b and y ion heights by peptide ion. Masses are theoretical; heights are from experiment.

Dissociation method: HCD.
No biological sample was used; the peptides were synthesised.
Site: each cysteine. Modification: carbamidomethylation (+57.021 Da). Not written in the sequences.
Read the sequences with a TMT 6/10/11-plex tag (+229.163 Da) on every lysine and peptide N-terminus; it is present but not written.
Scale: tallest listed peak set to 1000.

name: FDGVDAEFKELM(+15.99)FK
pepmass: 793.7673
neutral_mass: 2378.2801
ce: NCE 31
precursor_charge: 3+
mz_array: [376.276,377.239,492.266,523.344,549.287,635.386,648.355,670.380,708.920,734.398,763.382,773.441,783.464,798.919,808.960,855.461,866.473,912.506,928.979,944.518,963.462,1002.032]
intensity_array: [50,50,190,50,10,20,20,20,40,60,150,1000,20,60,90,40,10,80,10,100,40,20]
label: ["y1","b1","b2","y2","b3","y6++","b4","y3","y7++","b9++","b5","y8++","y4","b10++","y9++","b11++","y10++","y5","b12++","y12++","b7","y13++"]

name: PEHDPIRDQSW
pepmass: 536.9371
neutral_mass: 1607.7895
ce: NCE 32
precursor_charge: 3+
mz_array: [205.097,292.129,297.166,354.679,403.206,451.230,456.266,537.798,593.324,595.312,659.341,691.316,702.857,708.351,804.400,805.404,901.453,918.488,1016.480]
intensity_array: [270,80,420,730,40,100,610,40,140,140,210,90,280,520,80,40,1000,10,110]
label: ["y1","y2","b3++","b4++","b5++","y7++","b2","b7++","b3","b8++","b9++","y5","b10++","b4","y6","b5","y7","b6","y8"]

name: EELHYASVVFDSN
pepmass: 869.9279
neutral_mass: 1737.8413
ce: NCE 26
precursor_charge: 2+
mz_array: [133.061,220.093,335.120,359.213,482.188,486.753,488.255,530.269,579.803,581.257,601.339,629.337,680.325,702.872,738.398,760.385,767.357,803.901,838.394,901.462,972.499,1001.457,1059.531,1158.599,1257.668]
intensity_array: [31,141,62,16,203,297,47,453,453,188,78,1000,31,281,172,875,31,328,31,125,141,16,62,109,141]
label: ["y1","y2","y3","b1","y4","b6++","b2","b7++","b8++","y5","b3","b9++","y6","b10++","b4","b11++","y7","b12++","y8","b5","b6","y9","b7","b8","b9"]

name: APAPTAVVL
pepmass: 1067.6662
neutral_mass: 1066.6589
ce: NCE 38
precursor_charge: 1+
mz_array: [231.170,301.207,398.260,469.297,566.350,599.376,667.398,738.435,767.466,837.503,936.572]
intensity_array: [40,1000,320,650,30,40,230,460,30,250,70]
label: ["y2","b1","b2","b3","b4","y6","b5","b6","y8","b7","b8"]

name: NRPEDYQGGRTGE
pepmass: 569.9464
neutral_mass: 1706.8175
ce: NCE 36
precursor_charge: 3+
mz_array: [148.060,205.082,250.661,306.130,344.213,363.708,421.222,519.252,566.783,576.274,595.294,623.804,704.332,867.396,982.422]
intensity_array: [90,110,120,50,60,180,1000,70,110,410,100,150,160,520,60]
label: ["y1","y2","b2++","y3","b1","b4++","b5++","y5","b7++","y6","b8++","b9++","y7","y8","y9"]

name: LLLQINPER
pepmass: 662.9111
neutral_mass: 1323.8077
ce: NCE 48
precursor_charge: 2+
mz_array: [175.119,304.162,343.254,401.214,456.338,515.257,569.422,628.341,697.481,756.400,810.565,869.484,924.608,982.568]
intensity_array: [910,30,980,310,1000,110,720,70,530,50,80,100,40,90]
label: ["y1","y2","b1","y3","b2","y4","b3","y5","b4","y6","b5","y7","b6","y8"]

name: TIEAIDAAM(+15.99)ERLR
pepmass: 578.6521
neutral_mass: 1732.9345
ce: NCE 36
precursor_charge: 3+
mz_array: [175.119,287.177,288.203,331.218,396.213,431.732,444.302,489.245,573.345,581.305,644.382,645.826,723.877,780.419,791.419,862.456,872.493,943.530,1014.567]
intensity_array: [428,129,100,143,29,600,229,29,643,29,1000,29,71,29,29,29,686,71,43]
label: ["y1","y4++","y2","b1","y6++","y7++","b2","y8++","b3","y10++","b4","y11++","b11++","b12++","y6","y7","b6","b7","b8"]